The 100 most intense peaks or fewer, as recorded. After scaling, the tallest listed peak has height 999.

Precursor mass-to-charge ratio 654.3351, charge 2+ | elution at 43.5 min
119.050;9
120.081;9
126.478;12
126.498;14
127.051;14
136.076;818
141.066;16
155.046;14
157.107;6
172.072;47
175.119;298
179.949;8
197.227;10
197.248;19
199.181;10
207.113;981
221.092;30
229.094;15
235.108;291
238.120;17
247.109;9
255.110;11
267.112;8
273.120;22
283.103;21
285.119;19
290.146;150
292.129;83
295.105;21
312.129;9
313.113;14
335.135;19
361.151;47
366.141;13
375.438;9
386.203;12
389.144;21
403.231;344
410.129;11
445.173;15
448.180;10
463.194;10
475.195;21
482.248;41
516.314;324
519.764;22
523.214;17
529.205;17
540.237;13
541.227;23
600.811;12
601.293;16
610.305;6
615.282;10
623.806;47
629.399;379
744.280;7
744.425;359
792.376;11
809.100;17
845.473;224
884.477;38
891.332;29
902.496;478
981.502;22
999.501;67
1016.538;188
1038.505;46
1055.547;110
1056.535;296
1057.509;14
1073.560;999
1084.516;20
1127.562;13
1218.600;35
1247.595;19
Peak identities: 136.076: imm Y, 157.107: y1-H2O, 172.072: int. GN, 175.119: y1, 207.113: a2, 221.092: int. YG, 229.094: int. GNG, 235.108: b2, 273.120: y2-NH3, 290.146: y2, 292.129: b3, 335.135: int. YGN, 386.203: y3-NH3, 389.144: b4-NH3, 403.231: y3, 463.194: b5, 516.314: y4, 610.305: y11-NH3++, 629.399: y5, 744.425: y6, 845.473: y7, 884.477: y8-H2O, 902.496: y8, 1016.538: y9, 1055.547: y10-H2O, 1056.535: y10-NH3, 1073.560: y10
Match: AYGNGTDLIIDR
P(correct): 99%
Runners-up: none close
Modifications: none
Calculated mass: 1306.6517 Da
Error: +3.0 ppm
Cleavages seen: 10 of 11
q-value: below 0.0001
Neutral mass: 1306.656 Da
Order not shown by the fragments: A1-Y2

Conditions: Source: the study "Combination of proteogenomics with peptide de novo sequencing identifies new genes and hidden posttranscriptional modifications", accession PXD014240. The origin of the sample is Sordaria macrospora. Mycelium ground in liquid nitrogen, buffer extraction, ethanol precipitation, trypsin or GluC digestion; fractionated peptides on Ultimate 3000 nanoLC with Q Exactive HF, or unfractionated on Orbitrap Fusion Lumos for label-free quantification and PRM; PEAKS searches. The sample: strain: R19027 (wild type); genotype: wild type; genome: PRJNA391581; material: mycelium; time: 7 days; medium: BMM liquid medium; method: trypsin digestion, pH 8. Peptides were generated by digestion with trypsin.